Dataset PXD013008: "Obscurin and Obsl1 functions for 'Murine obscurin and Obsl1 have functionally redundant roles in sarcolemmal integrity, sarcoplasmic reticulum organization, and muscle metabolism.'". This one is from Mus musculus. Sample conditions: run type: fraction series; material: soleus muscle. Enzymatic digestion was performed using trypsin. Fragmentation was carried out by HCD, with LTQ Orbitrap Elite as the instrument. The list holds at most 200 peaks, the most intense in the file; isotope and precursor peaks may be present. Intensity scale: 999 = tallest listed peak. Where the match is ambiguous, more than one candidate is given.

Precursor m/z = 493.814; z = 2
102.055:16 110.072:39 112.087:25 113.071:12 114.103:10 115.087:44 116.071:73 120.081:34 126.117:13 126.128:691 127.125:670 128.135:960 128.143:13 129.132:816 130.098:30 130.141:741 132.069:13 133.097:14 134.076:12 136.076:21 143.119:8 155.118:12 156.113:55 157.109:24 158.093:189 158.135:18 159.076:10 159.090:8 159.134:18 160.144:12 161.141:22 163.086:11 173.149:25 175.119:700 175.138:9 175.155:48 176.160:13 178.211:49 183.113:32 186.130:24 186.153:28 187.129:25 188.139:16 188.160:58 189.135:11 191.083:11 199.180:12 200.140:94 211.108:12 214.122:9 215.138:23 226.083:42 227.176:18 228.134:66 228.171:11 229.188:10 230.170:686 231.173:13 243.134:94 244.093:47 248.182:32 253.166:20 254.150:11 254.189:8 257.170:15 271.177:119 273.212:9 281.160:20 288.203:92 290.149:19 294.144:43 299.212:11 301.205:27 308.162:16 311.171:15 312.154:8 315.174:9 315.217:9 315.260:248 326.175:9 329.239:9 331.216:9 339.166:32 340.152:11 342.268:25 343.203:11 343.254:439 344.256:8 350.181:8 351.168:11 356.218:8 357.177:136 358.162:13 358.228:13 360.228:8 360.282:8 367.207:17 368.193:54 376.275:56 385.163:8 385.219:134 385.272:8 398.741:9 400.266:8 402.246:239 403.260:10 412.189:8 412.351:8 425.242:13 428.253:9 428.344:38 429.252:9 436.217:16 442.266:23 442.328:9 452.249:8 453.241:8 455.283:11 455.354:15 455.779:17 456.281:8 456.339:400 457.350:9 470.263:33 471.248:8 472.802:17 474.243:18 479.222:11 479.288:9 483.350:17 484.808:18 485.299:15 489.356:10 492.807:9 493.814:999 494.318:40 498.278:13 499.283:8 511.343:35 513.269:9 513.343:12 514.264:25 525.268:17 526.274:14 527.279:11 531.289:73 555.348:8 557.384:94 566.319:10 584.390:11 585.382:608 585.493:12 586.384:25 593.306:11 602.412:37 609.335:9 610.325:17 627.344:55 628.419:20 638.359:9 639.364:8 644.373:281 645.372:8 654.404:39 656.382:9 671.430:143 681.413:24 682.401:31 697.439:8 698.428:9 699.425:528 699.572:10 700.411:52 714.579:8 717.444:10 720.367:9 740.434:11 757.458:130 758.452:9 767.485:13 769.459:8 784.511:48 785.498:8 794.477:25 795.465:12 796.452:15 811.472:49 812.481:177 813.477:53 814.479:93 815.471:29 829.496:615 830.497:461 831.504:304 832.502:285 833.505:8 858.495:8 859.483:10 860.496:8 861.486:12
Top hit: [+229.1629]-IIGADLR [about even, 55%]
Fragment matches: 175.119 y1, 288.203 y2, 531.289 y5, 644.373 y6, 343.254 b1, 456.339 b2, 699.425 b5, 157.109 y1-H2O, 158.093 y1-NH3, 271.177 y2-NH3, 385.219 y3-H2O, 514.264 y5-NH3, 627.344 y6-NH3, 681.413 b5-H2O, 315.260 a1, 428.344 a2, 671.430 a5, 484.808 prec-H2O(2+), 485.299 prec-NH3(2+), 493.814 prec(2+), 244.093 int GAD, 357.177 int IGAD, 112.087 imm. R-NH3, 230.170 whole tag, 126.117 tag reporter, 126.128 tag reporter, 127.125 tag reporter, 128.135 tag reporter, 129.132 tag reporter, 130.141 tag reporter, 231.173 whole tag M+1, 344.256 b1 M+1, 494.318 prec(2+) M+1, 645.372 y6 M+1